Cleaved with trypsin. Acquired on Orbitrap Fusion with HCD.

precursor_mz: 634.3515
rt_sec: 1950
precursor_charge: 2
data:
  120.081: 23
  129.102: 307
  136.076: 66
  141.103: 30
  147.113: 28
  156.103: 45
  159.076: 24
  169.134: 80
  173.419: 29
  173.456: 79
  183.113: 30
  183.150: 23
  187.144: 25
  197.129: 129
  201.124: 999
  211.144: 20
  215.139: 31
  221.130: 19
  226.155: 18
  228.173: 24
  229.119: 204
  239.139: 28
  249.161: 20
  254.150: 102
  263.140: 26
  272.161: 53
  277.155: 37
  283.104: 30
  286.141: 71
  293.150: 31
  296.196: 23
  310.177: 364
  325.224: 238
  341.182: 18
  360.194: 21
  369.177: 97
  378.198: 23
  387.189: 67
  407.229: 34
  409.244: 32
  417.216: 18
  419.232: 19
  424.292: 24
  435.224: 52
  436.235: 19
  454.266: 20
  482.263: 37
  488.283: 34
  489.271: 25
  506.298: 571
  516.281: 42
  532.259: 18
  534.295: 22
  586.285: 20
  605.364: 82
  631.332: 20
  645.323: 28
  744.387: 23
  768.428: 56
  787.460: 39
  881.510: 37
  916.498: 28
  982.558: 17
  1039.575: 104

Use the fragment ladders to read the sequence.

The 2+ precursor at m/z 634.3515 corresponds to a neutral mass of 1266.688 Da.

y series, C-terminal end first, starting from the mass of water plus a proton (19.018):
y2 310.177: +291.159 = a gap (could be K + Y, in either order)
y3 409.244: +99.067 = V
y4 506.298: +97.054 = P
y5 605.364: +99.066 = V
y6 768.428: +163.064 = Y
y7 881.510: +113.082 = L/I
y8 982.558: +101.048 = T
y9 1039.575: +57.017 = G
Whole peptide (MH+) minus the last y ion: 228.12 = a gap (could be D + L/I, or E + V, in either order)

Take a proton (1.007) as the start and read the b series from the N-terminus:
b2 229.119: +228.112 = a gap (could be D + L/I, or E + V, or M + P, in either order)
b3 286.141: +57.022 = G
b4 387.189: +101.048 = T

Partial sequence: [228.112 Da]GTLYVPV[291.159 Da]. I and L are not distinguished.

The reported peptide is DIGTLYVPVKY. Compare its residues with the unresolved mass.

Gap 228.112 -> DI (228.111)
Gap 291.159 -> KY (291.158)
Whole peptide: calculated 1266.686 Da, measured 1266.688.

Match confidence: 99%
Peak labels:
m/z 310.177: y2
m/z 409.244: y3
m/z 506.298: y4
m/z 605.364: y5
m/z 768.428: y6
m/z 881.510: y7
m/z 982.558: y8
m/z 1039.575: y9
m/z 229.119: b2
m/z 286.141: b3
m/z 387.189: b4
m/z 293.150: y2-NH3
m/z 488.283: y4-H2O
m/z 489.271: y4-NH3
m/z 369.177: b4-H2O
m/z 482.263: b5-H2O
m/z 645.323: b6-H2O
m/z 744.387: b7-H2O
m/z 201.124: a2
m/z 159.076: internal GT
m/z 169.134: internal VP-CO
m/z 187.144: internal TL-CO
m/z 197.129: internal VP
m/z 215.139: internal TL
m/z 228.173: internal VK
m/z 249.161: internal LY-CO
m/z 254.150: internal IGT-H2O
m/z 263.140: internal YV
m/z 272.161: internal IGT
m/z 277.155: internal LY
m/z 296.196: internal VPV
m/z 325.224: internal PVK
m/z 360.194: internal YVP
m/z 424.292: internal VPVK
m/z 435.224: internal GTLY
m/z 136.076: Y immonium